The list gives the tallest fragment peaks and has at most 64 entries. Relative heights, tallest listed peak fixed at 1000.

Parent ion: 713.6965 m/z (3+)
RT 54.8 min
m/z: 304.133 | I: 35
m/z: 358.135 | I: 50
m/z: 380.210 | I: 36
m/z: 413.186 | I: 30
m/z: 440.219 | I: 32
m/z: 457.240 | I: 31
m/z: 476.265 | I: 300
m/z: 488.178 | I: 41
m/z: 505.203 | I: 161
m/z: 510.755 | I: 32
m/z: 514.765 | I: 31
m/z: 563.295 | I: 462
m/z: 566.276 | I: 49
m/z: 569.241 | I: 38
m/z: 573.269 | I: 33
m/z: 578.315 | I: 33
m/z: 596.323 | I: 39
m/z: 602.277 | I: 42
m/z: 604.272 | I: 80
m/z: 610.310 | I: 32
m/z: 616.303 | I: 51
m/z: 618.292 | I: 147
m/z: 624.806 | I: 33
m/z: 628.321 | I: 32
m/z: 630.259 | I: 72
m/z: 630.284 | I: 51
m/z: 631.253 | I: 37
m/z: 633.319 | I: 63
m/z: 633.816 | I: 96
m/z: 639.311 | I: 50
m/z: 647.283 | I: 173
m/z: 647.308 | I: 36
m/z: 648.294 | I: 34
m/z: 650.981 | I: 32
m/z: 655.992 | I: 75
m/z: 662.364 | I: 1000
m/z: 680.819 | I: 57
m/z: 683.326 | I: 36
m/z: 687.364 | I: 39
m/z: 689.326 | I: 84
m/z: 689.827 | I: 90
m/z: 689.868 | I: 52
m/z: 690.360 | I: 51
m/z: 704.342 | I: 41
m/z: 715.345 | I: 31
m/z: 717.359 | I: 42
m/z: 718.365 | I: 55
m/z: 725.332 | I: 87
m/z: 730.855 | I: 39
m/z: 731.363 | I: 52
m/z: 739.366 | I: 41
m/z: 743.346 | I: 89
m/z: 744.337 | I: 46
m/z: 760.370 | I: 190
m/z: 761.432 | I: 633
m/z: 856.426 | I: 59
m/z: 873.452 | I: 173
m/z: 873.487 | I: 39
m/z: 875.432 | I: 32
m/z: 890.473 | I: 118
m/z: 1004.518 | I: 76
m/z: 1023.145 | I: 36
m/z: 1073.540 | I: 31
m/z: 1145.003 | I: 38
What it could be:
1. GVM[+15.9949]TNQIIFNNEVVSPGFR with an M+1 precursor (prob. 98%)
PTMs: oxidation on M3; Calculated mass: 2137.0626 Da; Backbone bonds with an ion: 10 of 18; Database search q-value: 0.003; Protein match: Gastric mucin (MUC5AC, O97867); Residues: 355-373; Taxon: Sus scrofa; Measured neutral mass: 2138.068 Da (M+1 peak); Residues the ladder does not order: G1-M3, T4-Q6, F9-N10, P16-R19
Labelled peaks: 304.133 -> b3, 358.135 -> internal-NNE, 457.240 -> internal-TNQI, 476.265 -> y4, 505.203 -> internal-FNNE, 563.295 -> y5, 624.806 -> y11-17^2, 630.259 -> b6-17, 633.319 -> y11^2, 633.816 -> y11^2 13C, 647.283 -> b6, 662.364 -> y6, 689.868 -> y12^2, 743.346 -> b7-17, 760.370 -> b7, 761.432 -> y7, 856.426 -> b8-17, 873.452 -> b8, 890.473 -> y8, 1004.518 -> y9

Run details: The study's record names Homo sapiens and Sus scrofa domesticus. Protease used: trypsin. What were the spectra measured on? Bruker Daltonics timsTOF series.